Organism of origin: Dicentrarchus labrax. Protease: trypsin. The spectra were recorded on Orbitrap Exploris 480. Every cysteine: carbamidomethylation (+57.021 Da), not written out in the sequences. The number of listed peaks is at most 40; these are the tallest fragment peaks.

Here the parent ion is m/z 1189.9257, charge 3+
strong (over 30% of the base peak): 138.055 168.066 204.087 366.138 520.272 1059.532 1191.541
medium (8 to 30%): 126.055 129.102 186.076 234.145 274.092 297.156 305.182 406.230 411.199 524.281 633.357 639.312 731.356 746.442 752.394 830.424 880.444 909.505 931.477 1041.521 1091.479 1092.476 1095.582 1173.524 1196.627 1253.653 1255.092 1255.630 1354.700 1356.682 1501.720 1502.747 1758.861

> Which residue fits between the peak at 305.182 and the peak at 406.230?
The residue matching the gap of 101.048 is threonine (T), residue mass 101.048.

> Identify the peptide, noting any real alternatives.
#1 SKVEATDVTQPAQNIDIQQM[+15.9949]TGTWYLLNTASK - very strong

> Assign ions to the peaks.
129.102 is y1-H2O, 234.145 is y2, 297.156 is int QPA, 305.182 is y3, 406.230 is y4, 411.199 is int PAQN, 520.272 is y5, 524.281 is int PAQNI, 633.357 is y6, 639.312 is int PAQNID, 731.356 is b7, 746.442 is y7, 830.424 is b8, 909.505 is y8, 931.477 is b9, 1041.521 is b10-H2O, 1059.532 is b10, 1095.582 is y9, 1196.627 is y10, 1253.653 is y11, 1354.700 is y12

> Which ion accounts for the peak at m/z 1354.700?
That's y12 at m/z 1354.700, in other words the last 12 residues (TGTWYLLNTASK), charge 1+.

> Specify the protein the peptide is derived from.
Complement component C8 gamma chain (CO8G, E6ZIH6), residues 29 to 60.